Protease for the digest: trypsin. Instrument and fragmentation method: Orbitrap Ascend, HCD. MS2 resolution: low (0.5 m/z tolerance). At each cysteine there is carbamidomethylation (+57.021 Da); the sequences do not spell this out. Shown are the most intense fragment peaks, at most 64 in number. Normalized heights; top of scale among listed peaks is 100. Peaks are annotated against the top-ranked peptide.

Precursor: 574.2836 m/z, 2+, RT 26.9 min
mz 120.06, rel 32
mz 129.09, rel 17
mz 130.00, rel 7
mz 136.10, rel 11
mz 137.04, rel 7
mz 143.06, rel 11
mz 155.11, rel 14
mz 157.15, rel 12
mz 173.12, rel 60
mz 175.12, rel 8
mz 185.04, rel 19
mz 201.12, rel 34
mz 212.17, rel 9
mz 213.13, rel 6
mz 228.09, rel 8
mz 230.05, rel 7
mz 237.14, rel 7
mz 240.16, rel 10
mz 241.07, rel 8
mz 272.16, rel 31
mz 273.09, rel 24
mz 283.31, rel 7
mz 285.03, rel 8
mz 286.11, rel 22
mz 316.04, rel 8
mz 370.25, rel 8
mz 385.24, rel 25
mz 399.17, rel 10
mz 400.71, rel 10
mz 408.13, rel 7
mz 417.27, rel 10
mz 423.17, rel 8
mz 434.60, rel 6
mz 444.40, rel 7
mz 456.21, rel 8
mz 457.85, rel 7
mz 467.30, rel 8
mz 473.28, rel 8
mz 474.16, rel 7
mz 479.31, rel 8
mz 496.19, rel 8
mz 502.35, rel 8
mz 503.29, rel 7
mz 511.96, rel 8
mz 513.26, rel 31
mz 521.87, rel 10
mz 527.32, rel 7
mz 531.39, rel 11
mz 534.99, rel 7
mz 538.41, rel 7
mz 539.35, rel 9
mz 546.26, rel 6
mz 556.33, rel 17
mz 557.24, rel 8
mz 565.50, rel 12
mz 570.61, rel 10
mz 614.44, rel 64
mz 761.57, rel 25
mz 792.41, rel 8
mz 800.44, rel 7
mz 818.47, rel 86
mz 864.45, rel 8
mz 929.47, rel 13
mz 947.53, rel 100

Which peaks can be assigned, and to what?
185.04 = y(1), 286.11 = y(2), 385.24 = y(3), 513.26 = y(4), 614.44 = y(5), 761.57 = y(6), 818.47 = y(7), 947.53 = y(8), 201.12 = b(2), 800.44 = y(7)-H2O, 929.47 = y(8)-H2O, 173.12 = a(2), 565.50 = precursor-H2O(2+), 120.06 = imm(F)

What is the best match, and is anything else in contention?
AEEGFTQVTR(+10)
Posterior probability: 0.99
Runners-up: none found

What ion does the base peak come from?
The signal at m/z 947.53 is annotated y(8): the last 8 residues (EGFTQVTR), charge 1+.

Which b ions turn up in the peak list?
b2.

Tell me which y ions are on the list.
y1, y2, y3, y4, y5, y6, y7 and y8.

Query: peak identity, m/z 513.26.
It is y(4) at m/z 513.26: the last 4 residues (QVTR), charge 1+.